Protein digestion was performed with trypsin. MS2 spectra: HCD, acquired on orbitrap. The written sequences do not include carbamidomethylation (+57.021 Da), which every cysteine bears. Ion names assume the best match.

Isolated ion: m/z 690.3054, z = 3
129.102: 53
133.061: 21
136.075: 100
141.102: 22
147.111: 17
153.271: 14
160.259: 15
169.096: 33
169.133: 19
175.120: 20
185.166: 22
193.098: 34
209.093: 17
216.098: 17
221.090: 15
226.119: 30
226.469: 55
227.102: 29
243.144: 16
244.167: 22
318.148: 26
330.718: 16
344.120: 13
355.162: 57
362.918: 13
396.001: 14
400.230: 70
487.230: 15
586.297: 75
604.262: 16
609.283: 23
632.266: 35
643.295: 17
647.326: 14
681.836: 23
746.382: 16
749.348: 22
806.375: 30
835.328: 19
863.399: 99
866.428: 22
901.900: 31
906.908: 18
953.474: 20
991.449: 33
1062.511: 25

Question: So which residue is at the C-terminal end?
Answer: R = arginine.

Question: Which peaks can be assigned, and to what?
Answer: 175.120: y1 +R, 400.230: y4 +PAG, 586.297: y6 +GE, 749.348: y7 +Y, 806.375: y8 +G, 863.399: y9 +G, 991.449: y10 +Q, 609.283: y12^2 +PE, 221.090: b2 +GY, 318.148: b3 +P, 632.266: b6 +EQG, 487.230: y10-H2O^2, 835.328: b8-NH3, 193.098: a2, 141.102: PA-CO internal, 169.096: PA internal, 209.093: PE-H2O internal, 226.119: PAG internal, 227.102: PE internal, 355.162: PEQ internal, 136.075: immonium Y

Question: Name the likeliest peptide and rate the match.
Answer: GYPEQGGYPEQGGYGEPAGR
Posterior probability: 99%